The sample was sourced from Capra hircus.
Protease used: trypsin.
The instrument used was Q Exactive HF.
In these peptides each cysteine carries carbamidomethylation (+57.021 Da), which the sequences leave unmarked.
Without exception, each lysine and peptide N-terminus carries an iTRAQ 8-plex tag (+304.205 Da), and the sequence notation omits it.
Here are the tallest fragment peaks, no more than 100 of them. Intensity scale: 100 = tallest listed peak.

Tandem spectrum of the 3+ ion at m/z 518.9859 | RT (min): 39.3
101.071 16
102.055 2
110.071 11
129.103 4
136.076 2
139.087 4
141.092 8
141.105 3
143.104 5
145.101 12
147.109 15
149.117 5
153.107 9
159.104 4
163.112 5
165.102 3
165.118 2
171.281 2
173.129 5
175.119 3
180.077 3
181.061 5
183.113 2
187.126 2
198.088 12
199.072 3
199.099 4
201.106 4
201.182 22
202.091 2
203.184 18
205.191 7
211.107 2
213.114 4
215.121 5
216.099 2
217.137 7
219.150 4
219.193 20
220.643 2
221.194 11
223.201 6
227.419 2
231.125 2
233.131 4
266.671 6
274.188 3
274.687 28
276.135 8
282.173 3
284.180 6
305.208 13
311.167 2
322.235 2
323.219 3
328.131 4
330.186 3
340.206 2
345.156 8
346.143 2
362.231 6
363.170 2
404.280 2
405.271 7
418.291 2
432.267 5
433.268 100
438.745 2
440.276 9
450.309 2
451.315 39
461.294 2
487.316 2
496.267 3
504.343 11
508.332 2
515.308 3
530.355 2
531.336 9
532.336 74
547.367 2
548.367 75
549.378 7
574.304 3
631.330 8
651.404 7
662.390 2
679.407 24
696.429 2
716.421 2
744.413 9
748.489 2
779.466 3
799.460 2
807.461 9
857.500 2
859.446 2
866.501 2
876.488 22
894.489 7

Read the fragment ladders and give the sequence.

Precursor (3+) at m/z 518.9859: neutral mass 1553.936 Da.

Here is the y series, read from the C-terminus and starting from water plus a proton (19.018):
y1 451.315: +432.297 = K(+304.21)
y2 548.367: +97.052 = P
y4 748.489: +200.122 = possibly L/I + S, or T + V
Final y -> MH+: 806.45 = a stretch of undetermined residues

From a start of one proton (1.007), the b ions read from the N-terminal end:
b1 433.268: +432.261 = Q with the terminal +304.21
b2 532.336: +99.068 = V
b3 679.407: +147.071 = F
b4 807.461: +128.054 = Q
b5 894.489: +87.028 = S
What is left from the last b ion to MH+ less water: 642.44 = a stretch of undetermined residues

Given the precursor mass, the b ion at 894.489 and the y ion at 548.367 break bonds that are 113.09 apart: L/I

Peptide: QVFQSLPK | calculated mass: 1553.939 Da. The masses do not tell L from I, so that choice is not read from the ladders.

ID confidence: 99%
Explained peaks: 451.315 [y1] | 548.367 [y2] | 274.687 [y2²⁺] | 748.489 [y4] | 433.268 [b1] | 532.336 [b2] | 679.407 [b3] | 807.461 [b4] | 894.489 [b5] | 530.355 [y2-H2O] | 531.336 [y2-NH3] | 515.308 [b2-NH3] | 876.488 [b5-H2O] | 405.271 [a1] | 504.343 [a2] | 651.404 [a3] | 779.466 [a4] | 866.501 [a5] | 198.088 [int(QS-H2O)] | 216.099 [int(QS)] | 276.135 [int(FQ)] | 101.071 [imm Q] | 305.208 [intact tag]